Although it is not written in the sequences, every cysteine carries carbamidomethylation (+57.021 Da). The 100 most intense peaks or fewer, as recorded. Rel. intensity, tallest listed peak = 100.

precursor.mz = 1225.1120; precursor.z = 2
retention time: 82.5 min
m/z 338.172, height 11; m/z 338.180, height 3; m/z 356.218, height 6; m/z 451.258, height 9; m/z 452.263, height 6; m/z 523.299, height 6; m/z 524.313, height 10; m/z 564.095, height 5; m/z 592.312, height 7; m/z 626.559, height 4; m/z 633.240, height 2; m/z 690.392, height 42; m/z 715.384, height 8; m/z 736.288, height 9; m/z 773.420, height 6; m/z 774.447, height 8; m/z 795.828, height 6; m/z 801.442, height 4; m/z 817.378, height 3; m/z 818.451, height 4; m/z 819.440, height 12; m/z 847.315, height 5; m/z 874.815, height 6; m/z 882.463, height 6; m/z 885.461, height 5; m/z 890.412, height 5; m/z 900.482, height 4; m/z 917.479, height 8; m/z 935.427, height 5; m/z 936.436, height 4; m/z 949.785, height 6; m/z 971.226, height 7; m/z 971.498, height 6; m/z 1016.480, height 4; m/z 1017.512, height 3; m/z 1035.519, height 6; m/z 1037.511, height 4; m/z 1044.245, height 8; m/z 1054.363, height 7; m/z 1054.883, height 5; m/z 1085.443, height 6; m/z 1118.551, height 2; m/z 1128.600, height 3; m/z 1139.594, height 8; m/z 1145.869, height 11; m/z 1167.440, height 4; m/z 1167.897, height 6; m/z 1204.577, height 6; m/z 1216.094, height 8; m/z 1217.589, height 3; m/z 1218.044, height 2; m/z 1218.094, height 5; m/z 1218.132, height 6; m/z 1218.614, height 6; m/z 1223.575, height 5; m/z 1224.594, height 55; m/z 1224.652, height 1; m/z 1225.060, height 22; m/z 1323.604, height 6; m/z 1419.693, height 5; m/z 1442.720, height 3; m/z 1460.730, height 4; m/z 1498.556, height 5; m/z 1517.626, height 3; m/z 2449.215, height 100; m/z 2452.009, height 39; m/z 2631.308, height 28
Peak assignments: y2 +YR at 338.180; y3 +L at 451.258; y6 +PAA at 690.392; y7 +Q at 818.451; y15^2 at 890.412; b3 +ELI at 356.218; b8 at 900.482; b10 +DI at 1128.600; b5-18 at 524.313; b8-18 at 882.463; precursor-18^2 at 1216.094; precursor at 2449.215
Candidates, best first: {"ELIVSQMVDITNCQQPAALYR": "90%"}
Modifications: only the fixed ones
Monoisotopic mass: 2448.2141 Da
Share of listed intensity explained: 32%
Stretches of unproven order: E1-I3, V4-Q6, M7-V8, D9-I10, T11-Q14, P16-A18, Y20-R21

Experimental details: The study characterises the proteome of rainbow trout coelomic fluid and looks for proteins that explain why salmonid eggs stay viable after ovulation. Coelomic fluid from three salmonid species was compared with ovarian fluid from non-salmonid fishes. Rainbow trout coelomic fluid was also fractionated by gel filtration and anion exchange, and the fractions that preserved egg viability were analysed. The protease here was trypsin. What were the spectra measured on? timsTOF Pro.